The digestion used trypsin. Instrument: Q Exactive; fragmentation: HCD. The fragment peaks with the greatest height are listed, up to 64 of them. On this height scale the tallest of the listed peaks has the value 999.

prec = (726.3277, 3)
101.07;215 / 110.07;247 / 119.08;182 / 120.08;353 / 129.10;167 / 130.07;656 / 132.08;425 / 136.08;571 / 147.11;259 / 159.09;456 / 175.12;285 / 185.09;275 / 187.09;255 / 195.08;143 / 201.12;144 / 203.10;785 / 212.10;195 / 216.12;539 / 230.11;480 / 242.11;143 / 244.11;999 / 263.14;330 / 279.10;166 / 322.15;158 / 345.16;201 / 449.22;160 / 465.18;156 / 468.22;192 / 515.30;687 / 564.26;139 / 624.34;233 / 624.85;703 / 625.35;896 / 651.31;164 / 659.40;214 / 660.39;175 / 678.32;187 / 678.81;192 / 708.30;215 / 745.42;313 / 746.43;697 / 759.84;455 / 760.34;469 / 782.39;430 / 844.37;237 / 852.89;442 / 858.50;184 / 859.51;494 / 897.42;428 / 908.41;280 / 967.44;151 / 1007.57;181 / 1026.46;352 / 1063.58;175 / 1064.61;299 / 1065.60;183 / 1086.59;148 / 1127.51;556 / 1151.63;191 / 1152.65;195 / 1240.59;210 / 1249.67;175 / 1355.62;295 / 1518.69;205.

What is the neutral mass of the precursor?
2175.961 Da; that is (m/z − 1.00728) times 3.

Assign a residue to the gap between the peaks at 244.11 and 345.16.
Measured gap 101.05 versus residue mass 101.05: a match to threonine (T).

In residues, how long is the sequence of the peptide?
Residues: 19.

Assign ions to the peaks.
y5 468.22; y8 +GTR 782.39; y9 +D 897.42; y9^2 449.22; y10 +E 1026.46; y11 +T 1127.51; y11^2 564.26; y12 +L 1240.59; y13 +D 1355.62; y13^2 678.32; y14 +Y 1518.69; y14^2 759.84; y15^2 +W 852.89; y17^2 +TQ 967.44; b2 +GW 244.11; b3 +T 345.16; y15-17^2 844.37; y16-17^2 908.41; a2 216.12; int WYD 465.18; imm. Q 101.07; imm. H 110.07; imm. Y 136.08; imm. W 159.09; y14^2 isotope 760.34

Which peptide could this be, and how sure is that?
GWTQWYDLTEDGTRPHGAS (very strong)

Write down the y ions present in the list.
y5, y8, y9, y10, y11, y12, y13, y14, y15 and y17.